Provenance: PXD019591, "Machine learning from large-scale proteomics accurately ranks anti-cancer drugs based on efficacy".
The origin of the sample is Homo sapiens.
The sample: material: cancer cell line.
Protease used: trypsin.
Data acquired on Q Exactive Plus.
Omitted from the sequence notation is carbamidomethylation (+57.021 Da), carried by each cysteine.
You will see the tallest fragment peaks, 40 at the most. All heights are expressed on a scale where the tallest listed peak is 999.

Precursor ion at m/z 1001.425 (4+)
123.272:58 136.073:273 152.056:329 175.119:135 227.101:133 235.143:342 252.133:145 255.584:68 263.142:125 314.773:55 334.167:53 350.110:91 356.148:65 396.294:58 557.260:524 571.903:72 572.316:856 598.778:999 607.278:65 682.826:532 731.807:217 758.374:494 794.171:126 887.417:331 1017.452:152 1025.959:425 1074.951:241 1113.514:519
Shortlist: {"YVEPPEMIGPMRPEQFS[+79.9663]DEVEPAT[+79.9663]PEEGEPATQR": 0.90}
PTMs: phosphorylation on S17 and phosphorylation on T24; Molecular formula: C166H254N42O65P2S2; Calculated mass: 4001.6778 Da; Cleavages seen: 8 of 33; Neutral mass: 4001.671 Da; Stretches of unproven order: Y1-V2, E3-P10, M11-E21, P22-T24, P25-E26, G28-E29, P30-Q33
Labelled peaks: [(175.119, "y_1"), (572.316, "y_5"), (758.374, "y_7"), (887.417, "y_8"), (557.260, "y_10++"), (731.807, "y_13++"), (263.142, "b_2"), (1113.514, "b_10"), (598.778, "y_11-H3PO4++"), (682.826, "y_13-H3PO4++"), (1025.959, "b_17-H2O++"), (235.143, "a_2"), (227.101, "int. EP"), (350.110, "int. PAT[+79.9663]"), (136.073, "Y immonium")]